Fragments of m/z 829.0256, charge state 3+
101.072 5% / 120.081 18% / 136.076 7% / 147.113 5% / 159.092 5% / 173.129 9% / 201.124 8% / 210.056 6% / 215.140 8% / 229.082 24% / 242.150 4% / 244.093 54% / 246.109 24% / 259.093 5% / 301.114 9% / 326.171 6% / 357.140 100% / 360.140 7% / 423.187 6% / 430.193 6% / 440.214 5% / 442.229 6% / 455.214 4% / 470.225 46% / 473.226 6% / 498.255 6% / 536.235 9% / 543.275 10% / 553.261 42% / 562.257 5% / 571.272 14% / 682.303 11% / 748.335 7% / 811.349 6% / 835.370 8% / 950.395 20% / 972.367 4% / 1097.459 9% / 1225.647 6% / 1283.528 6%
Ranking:
1. MAQEQEEGSVLDAFN[+0.9840]SWDQSGR, probability 90%
Modifications: deamidation on N15
Chemical formula: C103H153N29O41S
Calculated mass: 2484.0499 Da
Backbone bonds with an ion: 6 of 21
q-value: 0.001
Observed mass: 2484.055 Da
Explained peaks: 562.257 (y5) | 748.335 (y6) | 835.370 (y7) | 950.395 (y8) | 1097.459 (y9) | 1283.528 (y11) | 972.367 (b9-H2O) | 101.072 (imm Q) | 120.081 (imm F) | 159.092 (imm W)

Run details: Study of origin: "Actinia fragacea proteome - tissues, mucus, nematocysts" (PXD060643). The sample was sourced from Actinia fragacea. Digestion was done with trypsin. Acquisition: HCD on Q Exactive HF.